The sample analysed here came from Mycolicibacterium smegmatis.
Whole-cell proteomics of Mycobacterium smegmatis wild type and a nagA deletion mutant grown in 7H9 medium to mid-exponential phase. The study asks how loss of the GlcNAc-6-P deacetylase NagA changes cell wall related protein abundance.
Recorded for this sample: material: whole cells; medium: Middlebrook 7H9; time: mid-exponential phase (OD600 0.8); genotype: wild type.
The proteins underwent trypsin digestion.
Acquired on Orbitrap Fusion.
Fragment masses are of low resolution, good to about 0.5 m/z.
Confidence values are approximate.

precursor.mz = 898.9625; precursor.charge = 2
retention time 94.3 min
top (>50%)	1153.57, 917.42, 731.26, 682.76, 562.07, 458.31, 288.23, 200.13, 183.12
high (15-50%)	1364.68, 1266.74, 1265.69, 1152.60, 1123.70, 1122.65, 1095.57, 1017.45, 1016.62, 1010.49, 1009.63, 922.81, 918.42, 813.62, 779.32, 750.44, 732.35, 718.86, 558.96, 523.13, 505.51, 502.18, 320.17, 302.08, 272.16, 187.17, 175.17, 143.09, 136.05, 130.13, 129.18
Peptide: AAEFILGYTIGNDVSAR (good, 90%)
Chemical formula: C80H125N21O26
Mass error: -0.0 ppm
Backbone bonds with an ion: 6 of 16
Protein: 5-carboxymethyl-2-hydroxymuconate delta-isomerase (MSMEG_2382, A0QUY6)
Residues: 130-146
Peak assignments: {"136.05": "immonium Y", "143.09": "b2", "175.17": "y1", "272.16": "b3", "1095.57": "y10", "1152.60": "y11", "1265.69": "y12"}